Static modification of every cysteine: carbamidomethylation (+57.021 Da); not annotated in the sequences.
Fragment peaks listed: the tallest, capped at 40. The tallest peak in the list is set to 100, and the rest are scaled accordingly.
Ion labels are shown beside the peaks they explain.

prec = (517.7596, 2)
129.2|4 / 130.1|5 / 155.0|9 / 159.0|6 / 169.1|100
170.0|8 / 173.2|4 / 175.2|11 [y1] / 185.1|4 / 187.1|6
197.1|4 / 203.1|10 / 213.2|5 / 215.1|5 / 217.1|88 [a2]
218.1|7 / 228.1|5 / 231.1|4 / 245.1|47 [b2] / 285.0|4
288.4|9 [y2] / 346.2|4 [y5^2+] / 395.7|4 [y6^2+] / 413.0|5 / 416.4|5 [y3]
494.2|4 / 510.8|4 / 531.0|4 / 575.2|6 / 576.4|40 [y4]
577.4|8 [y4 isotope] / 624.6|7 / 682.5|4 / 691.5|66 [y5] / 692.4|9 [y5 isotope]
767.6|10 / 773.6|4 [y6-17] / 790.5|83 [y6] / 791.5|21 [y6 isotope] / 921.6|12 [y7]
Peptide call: LMVDCQLR
Match probability: 99%
Next best: none close
Mods: only the fixed ones
Chemical formula: C42H75N13O13S2
Calculated mass: 1033.5049 Da
Error: -0.2 ppm
Share of listed intensity explained: 64%
Cleavages seen: 7 of 7
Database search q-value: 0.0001
Precursor neutral mass: 1033.505 Da

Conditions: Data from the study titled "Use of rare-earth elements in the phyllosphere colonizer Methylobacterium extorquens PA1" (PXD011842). The sample was taken from Methylorubrum extorquens PA1. Cells lysed in 8 M urea by sonication, reduced with TCEP, alkylated with iodoacetamide, trypsin-digested, C18-desalted; nanoLC on a 50 cm EASY-Spray C18 column, Orbitrap Fusion DDA top-speed with HCD and ion-trap MS2. Experimental condition: strain: PA1; material: bacterial cells. Digestion was done with trypsin. Peptides were fragmented with HCD and the spectra were recorded on Orbitrap Fusion. The fragment scans are low resolution (about ±0.5 m/z).